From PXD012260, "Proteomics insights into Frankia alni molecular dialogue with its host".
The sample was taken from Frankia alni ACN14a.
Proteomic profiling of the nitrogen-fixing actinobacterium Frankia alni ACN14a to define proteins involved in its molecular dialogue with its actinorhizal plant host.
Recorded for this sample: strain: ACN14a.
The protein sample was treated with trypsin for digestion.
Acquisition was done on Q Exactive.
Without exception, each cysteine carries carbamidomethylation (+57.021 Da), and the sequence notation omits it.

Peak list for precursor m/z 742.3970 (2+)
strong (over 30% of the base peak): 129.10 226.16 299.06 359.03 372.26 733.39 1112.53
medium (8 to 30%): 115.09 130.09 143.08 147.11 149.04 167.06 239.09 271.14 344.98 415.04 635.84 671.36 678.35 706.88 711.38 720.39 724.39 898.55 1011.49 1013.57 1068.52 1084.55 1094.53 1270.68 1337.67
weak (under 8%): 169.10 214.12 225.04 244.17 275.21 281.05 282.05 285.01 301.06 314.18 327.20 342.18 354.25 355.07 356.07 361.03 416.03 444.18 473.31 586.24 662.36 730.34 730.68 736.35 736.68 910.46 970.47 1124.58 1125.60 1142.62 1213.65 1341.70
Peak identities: 226.16 = internal PK, 1112.53 = b12, 372.26 = y3, 129.10 = y1-H2O, 733.39 = p-H2O(2+), 671.36 = y13(2+), 143.08 = b2, 147.11 = y1, 1094.53 = b12-H2O, 898.55 = y8, 1337.67 = b14, 635.84 = y12(2+), 1011.49 = b11, 115.09 = a2, 1270.68 = y12, 1013.57 = y9, 271.14 = b4, 130.09 = y1-NH3, 706.88 = y14(2+), 1142.62 = y10, 354.25 = y3-H2O, 169.10 = internal PA, 275.21 = y2, 1213.65 = y11, 214.12 = b3, 342.18 = b5, 473.31 = y4, 662.36 = y13-H2O(2+), 327.20 = internal TPK, 314.18 = a5, 1125.60 = y10-NH3
Proposed peptide: AAAGAEDRPATTPKK
Confidence: 0.99
Mods: none; Elemental formula: C62H106N20O22; Calculated mass: 1482.7791 Da; Bond coverage: 11 of 14; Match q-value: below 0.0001; Organism: Frankia alni; Neutral mass: 1482.779 Da; Residues the ladder does not order: R8-T11